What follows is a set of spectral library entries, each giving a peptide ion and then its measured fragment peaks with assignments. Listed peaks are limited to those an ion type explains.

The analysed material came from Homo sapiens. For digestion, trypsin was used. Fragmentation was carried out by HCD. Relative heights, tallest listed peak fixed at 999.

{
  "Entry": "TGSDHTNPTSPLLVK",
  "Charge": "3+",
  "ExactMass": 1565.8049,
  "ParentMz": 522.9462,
  "mz_values": [110.072, 129.103, 130.087, 131.082, 147.113, 159.077, 183.150, 211.145, 239.114, 246.182, 285.205, 298.177, 324.230, 340.127, 359.266, 411.261, 423.298, 427.773, 472.349, 480.185, 490.709, 498.196, 569.404, 581.235, 599.245, 609.361, 638.426, 656.437, 695.277, 704.878, 713.287, 724.384, 724.880, 733.391, 757.488, 854.536, 968.580, 1069.625],
  "intensity_values": [173, 355, 243, 290, 399, 302, 129, 216, 120, 421, 233, 179, 340, 104, 242, 275, 125, 251, 123, 99, 112, 194, 824, 122, 110, 96, 109, 999, 386, 111, 657, 90, 210, 215, 301, 606, 120, 118],
  "ion": ["imm. H", "y1-H2O+", "y1-NH3+", "a2+", "y1+", "b2+", "internal PL-CO", "internal PL", "internal HT", "y2+", "y5++", "internal SPL", "internal PLL", "internal SDH", "y3+", "internal SPLL", "internal PLLV", "y8++", "y4+", "b5-H2O+", "b10-H2O++", "b5+", "y5+", "b6-H2O+", "b6+", "internal PTSPLL", "y6-H2O+", "y6+", "b7-H2O+", "y13++", "b7+", "y14-H2O++", "y14-NH3++", "y14++", "y7+", "y8+", "y9+", "y10+"]
}
Confidence: 0.99

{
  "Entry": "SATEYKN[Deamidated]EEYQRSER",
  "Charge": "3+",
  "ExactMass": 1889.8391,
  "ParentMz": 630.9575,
  "mz_values": [131.082, 136.076, 159.077, 175.119, 203.102, 213.087, 231.099, 242.114, 260.125, 371.155, 389.170, 419.714, 484.236, 548.755, 578.265, 601.942, 606.268, 624.950, 670.316, 670.819, 751.846, 816.371, 858.373, 866.895],
  "intensity_values": [320, 255, 308, 198, 93, 104, 169, 134, 141, 168, 118, 121, 139, 634, 694, 135, 999, 443, 352, 353, 646, 380, 103, 532],
  "ion": ["a2+", "imm. Y", "b2+", "y1+", "internal TE-CO", "internal TE-H2O", "internal TE", "b3-H2O+", "b3+", "b4-H2O+", "b4+", "y6++", "y7++", "y8++", "y13+++", "y14+++", "y9++", "p-H2O+++", "y10++", "y10++ isotope", "y11++", "y12++", "y13-NH3++", "y13++"]
}
Confidence: 0.99

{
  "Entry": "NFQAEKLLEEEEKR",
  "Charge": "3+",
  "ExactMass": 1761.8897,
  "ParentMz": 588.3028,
  "mz_values": [120.081, 175.119, 200.103, 234.123, 245.093, 262.118, 276.133, 303.213, 329.145, 336.669, 390.173, 401.190, 432.256, 442.265, 466.737, 523.280, 550.286, 561.296, 642.842, 651.847, 672.331, 687.367, 690.339, 742.390, 742.885, 751.393, 801.377, 813.431, 819.382, 831.436, 932.468, 1045.552, 1173.649],
  "intensity_values": [692, 405, 61, 999, 54, 194, 100, 553, 58, 90, 112, 63, 138, 120, 62, 68, 63, 262, 76, 82, 82, 386, 433, 270, 594, 158, 153, 53, 589, 101, 625, 400, 84],
  "ion": ["imm. F", "y1+", "internal QA", "a2+", "b2-NH3+", "b2+", "internal FQ", "y2+", "internal QAE", "y5-H2O++", "b3+", "y6-H2O++", "y3+", "internal AEKL", "y7++", "y8++", "y13+++", "y4+", "y10-H2O++", "y10++", "y5-H2O+", "y11++", "y5+", "y12-H2O++", "y12-NH3++", "y12++", "y6-H2O+", "b7-H2O+", "y6+", "b7+", "y7+", "y8+", "y9+"]
}
Confidence: 0.99

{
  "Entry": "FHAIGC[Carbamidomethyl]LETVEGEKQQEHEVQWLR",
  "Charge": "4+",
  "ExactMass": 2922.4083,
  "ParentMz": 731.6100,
  "mz_values": [110.072, 120.081, 157.134, 173.129, 175.120, 185.129, 201.124, 209.104, 243.135, 257.141, 285.136, 288.204, 338.162, 356.173, 469.256, 474.284, 484.263, 602.344, 667.835, 668.331, 701.413, 740.889, 830.457, 833.922, 889.438, 898.444, 947.977, 967.516, 998.502, 1029.488, 1054.021, 1063.025, 1096.559, 1119.561, 1207.594, 1224.616, 1335.650, 1352.676],
  "intensity_values": [244, 45, 123, 96, 194, 48, 64, 63, 75, 154, 999, 82, 73, 448, 68, 185, 74, 281, 70, 120, 416, 140, 312, 237, 198, 181, 132, 356, 190, 49, 69, 96, 147, 49, 50, 124, 63, 97],
  "ion": ["imm. H", "imm. F", "internal AI-CO", "internal TV-CO", "y1+", "internal AI", "internal TV", "internal HA", "internal LE", "a2+", "b2+", "y2+", "b3-H2O+", "b3+", "b4+", "y3+", "y7++", "y4+", "y10-H2O++", "y10-NH3++", "y5+", "y11++", "y6+", "y13++", "y14-H2O++", "y14++", "y15++", "y7+", "y16++", "b9+", "y17-H2O++", "y17++", "y8+", "y18++", "y9-NH3+", "y9+", "y10-NH3+", "y10+"]
}
Confidence: 0.99

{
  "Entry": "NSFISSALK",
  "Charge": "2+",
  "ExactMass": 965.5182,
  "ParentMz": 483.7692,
  "mz_values": [120.082, 129.103, 130.087, 147.114, 174.088, 184.072, 202.083, 228.098, 246.108, 260.198, 331.234, 349.152, 359.193, 418.267, 505.299, 618.386, 765.459],
  "intensity_values": [717, 303, 270, 372, 425, 77, 350, 84, 99, 108, 91, 236, 120, 121, 847, 999, 550],
  "ion": ["imm. F", "y1-H2O+", "y1-NH3+", "y1+", "a2+", "b2-H2O+", "b2+", "internal SSA-H2O", "internal SSA", "y2+", "y3+", "b3+", "internal ISSA", "y4+", "y5+", "y6+", "y7+"]
}
Confidence: 0.99